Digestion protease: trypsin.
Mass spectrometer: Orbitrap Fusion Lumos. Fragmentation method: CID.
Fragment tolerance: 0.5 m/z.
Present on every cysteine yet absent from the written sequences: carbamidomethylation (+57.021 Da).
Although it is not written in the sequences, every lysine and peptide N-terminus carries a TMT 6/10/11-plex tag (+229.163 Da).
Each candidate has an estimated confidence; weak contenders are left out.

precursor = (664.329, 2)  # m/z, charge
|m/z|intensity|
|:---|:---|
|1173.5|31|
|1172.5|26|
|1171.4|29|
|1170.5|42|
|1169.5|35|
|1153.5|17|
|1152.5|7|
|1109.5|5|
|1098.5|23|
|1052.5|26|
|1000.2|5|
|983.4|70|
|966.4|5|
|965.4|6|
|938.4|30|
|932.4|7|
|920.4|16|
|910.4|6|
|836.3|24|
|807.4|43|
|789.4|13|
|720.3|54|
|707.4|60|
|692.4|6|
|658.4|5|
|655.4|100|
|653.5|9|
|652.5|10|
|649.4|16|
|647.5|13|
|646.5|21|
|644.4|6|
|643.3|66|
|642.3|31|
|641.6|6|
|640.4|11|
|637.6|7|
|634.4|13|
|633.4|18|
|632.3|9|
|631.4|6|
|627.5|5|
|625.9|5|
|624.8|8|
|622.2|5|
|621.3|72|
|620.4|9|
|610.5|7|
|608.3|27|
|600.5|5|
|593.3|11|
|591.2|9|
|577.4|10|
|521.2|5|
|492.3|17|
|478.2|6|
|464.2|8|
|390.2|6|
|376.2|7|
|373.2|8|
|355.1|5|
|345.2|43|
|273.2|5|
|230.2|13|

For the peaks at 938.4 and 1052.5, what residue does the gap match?
The residue matching the gap of 114.1 is asparagine (N), residue mass 114.0.

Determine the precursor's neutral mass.
Computed: 1326.643 Da. Method: (m/z − 1.00728) × 2.

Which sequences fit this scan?
DFEVSMNTR
Posterior probability: 99%
Alternative assignments: n/a

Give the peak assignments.
b1 345.2, y3-NH3 373.2, y3 390.2, a2 464.2, b2 492.3, y4 521.2, y5-NH3 591.2, a3 593.3, y5 608.3, b3 621.3, b3 M+1 622.2, parent-H2O²⁺ 655.4, a4 692.4, y6 707.4, b4 720.3, b5-H2O 789.4, b5 807.4, y7 836.3, a6 910.4, b6-H2O 920.4, b6 938.4, y8-H2O 965.4, y8 983.4, b7 1052.5, b8 1153.5

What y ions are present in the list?
y3, y4, y5, y6, y7 and y8.

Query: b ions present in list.
b1, b2, b3, b4, b5, b6, b7 and b8.